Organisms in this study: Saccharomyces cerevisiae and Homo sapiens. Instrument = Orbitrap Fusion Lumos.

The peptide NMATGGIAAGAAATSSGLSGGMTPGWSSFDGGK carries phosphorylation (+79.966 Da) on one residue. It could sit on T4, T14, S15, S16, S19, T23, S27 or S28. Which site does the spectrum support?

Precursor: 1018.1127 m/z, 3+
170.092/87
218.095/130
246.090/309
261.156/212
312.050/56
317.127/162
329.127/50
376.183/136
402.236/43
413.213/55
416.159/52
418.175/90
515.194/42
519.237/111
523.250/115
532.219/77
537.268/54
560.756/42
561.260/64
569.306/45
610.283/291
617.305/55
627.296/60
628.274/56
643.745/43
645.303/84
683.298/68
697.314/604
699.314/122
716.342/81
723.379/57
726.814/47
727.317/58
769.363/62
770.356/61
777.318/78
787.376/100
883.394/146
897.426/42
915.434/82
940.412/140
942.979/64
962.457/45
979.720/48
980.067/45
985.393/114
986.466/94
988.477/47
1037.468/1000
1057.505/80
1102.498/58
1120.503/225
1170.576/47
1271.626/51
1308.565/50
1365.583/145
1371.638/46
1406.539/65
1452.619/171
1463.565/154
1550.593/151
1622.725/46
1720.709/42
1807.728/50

The modification must be on T23, not on S19, to fit y13 at 1406.539 and y14 at 1463.565. y7 at 697.314, y8 at 883.394 and y10 at 1037.468 can be explained by T23 but not by S27. Take y6 at 610.283, y7 at 697.314 and y10 at 1037.468: this evidence fits T23 and not S28. The site is T23: NMATGGIAAGAAATSSGLSGGMT[Phospho]PGWSSFDGGK.

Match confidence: firm, 99%
Matched peaks:
1037.468	y10
697.314	y7
246.090	b2
610.283	y6
1120.503	y11-H3PO4
261.156	y3
1452.619	y15-H3PO4
317.127	b3
1463.565	y14
1550.593	y15
883.394	y8
1365.583	y14-H3PO4
940.412	y9
376.183	y4
218.095	a2
699.314	b8-NH3
523.250	y5
519.237	y10^2+
787.376	b9
986.466	b12
418.175	b4
645.303	b7
915.434	b11
716.342	b8
1057.505	b13
532.219	b6
683.298	y14-H3PO4^2+
1406.539	y13
769.363	b9-H2O
770.356	b9-NH3
627.296	b7-H2O
727.317	y15-H3PO4^2+ M+1
628.274	b7-NH3
617.305	a7
1308.565	y13-H3PO4
1807.728	y18
726.814	y15-H3PO4^2+
1371.638	b17-H2O
1622.725	y17-H3PO4
515.194	b6-NH3
560.756	y11-H3PO4^2+
897.426	b11-H2O
1720.709	y17